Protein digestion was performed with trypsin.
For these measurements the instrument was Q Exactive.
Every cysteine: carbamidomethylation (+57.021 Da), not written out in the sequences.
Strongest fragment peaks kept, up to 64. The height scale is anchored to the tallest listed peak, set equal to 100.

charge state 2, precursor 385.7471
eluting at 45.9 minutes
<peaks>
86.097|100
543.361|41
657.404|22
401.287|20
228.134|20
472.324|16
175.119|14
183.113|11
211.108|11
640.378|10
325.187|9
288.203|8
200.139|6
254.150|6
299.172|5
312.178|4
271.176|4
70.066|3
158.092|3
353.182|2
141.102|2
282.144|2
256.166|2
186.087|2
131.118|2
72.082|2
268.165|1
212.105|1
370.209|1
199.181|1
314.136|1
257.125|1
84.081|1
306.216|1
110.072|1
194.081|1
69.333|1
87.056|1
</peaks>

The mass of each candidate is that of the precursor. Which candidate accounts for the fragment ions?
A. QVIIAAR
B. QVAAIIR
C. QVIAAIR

Result: B, QVAAIIR.

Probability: 99%
Fragment matches: {"Imm-L/I": 86.10, "y5": 543.36, "y3": 401.29, "b2": 228.13, "y4": 472.32, "y1": 175.12, "b2-NH3": 211.11, "y2": 288.20, "a2": 200.14, "b3": 299.17, "a3": 271.18, "y1-NH3": 158.09, "b4-NH3": 353.18, "b3-NH3": 282.14, "int AAI": 256.17, "Imm-V": 72.08, "b4": 370.21}